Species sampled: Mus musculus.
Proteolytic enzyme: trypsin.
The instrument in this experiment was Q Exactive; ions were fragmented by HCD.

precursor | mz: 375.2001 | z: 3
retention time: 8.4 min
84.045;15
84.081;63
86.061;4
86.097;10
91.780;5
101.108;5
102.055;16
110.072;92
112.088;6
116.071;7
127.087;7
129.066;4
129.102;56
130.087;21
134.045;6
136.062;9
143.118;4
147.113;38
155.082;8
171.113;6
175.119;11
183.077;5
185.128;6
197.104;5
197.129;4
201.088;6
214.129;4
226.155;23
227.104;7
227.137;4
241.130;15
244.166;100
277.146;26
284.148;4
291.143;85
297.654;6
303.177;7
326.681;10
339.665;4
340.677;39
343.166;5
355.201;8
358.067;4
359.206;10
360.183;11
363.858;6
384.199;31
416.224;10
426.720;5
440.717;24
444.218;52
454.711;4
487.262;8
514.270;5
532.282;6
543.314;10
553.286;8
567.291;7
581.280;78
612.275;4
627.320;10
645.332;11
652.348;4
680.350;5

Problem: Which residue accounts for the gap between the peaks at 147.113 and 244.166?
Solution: The peaks are 97.053 apart, matching proline (P) with residue mass 97.053.

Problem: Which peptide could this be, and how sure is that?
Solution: {"(cam)-RTEHVAEPK": "good"}

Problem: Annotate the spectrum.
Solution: [(147.113, "y1"), (244.166, "y2"), (543.314, "y5"), (214.129, "b1"), (444.218, "b3"), (581.280, "b4"), (291.143, "b4++"), (680.350, "b5"), (340.677, "b5++"), (440.717, "b7++"), (129.102, "y1-H2O"), (130.087, "y1-NH3"), (226.155, "y2-H2O"), (227.137, "y2-NH3"), (355.201, "y3-H2O"), (416.224, "a3"), (553.286, "a4"), (143.118, "VA-CO internal"), (171.113, "VA internal"), (183.077, "AE-H2O internal"), (201.088, "AE internal"), (227.104, "EP internal"), (84.045, "imm(E-H2O)"), (84.081, "imm(K-NH3)"), (101.108, "imm(K)"), (102.055, "imm(E)"), (110.072, "imm(H)"), (112.088, "imm(R-NH3)")]

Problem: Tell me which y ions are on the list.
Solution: y1, y2 and y5.